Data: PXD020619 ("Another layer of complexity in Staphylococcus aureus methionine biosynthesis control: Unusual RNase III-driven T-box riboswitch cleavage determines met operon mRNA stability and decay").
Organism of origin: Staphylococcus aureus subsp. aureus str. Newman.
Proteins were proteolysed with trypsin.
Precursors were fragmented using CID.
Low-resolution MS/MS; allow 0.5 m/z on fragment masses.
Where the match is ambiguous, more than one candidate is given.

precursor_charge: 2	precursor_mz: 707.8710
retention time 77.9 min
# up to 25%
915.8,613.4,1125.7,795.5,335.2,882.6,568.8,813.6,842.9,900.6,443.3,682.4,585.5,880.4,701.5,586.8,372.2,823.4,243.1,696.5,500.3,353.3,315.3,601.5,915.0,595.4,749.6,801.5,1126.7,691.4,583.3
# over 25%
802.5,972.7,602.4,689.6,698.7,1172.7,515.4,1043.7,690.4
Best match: LEEAGLTVSSLC[Carbamidomethyl]K[Label:13C(6)15N(2)]
Reliability: secure
Mods: carbamidomethylation on C12 and a heavy SILAC label on K13; Calculated mass: 1413.7265 Da; Error: +0.7 ppm; Bond coverage: 9 of 12; Taxon: Staphylococcus aureus; Measured neutral mass: 1413.727 Da
Peak annotations: 802.5 y7 | 972.7 y9 | 602.4 y5 | 698.7 prec-H2O^2 | 1172.7 y11 | 515.4 y4 | 1043.7 y10 | 915.8 y8 | 613.4 b6 | 795.5 b8-H2O | 882.6 b9-H2O | 813.6 b8 | 900.6 b9 | 443.3 b4 | 585.5 a6 or y5-NH3 | 701.5 y6 | 586.8 y11^2 | 372.2 b3 | 243.1 b2 | 696.5 b7-H2O | 500.3 b5 | 315.3 y2 | 595.4 b6-H2O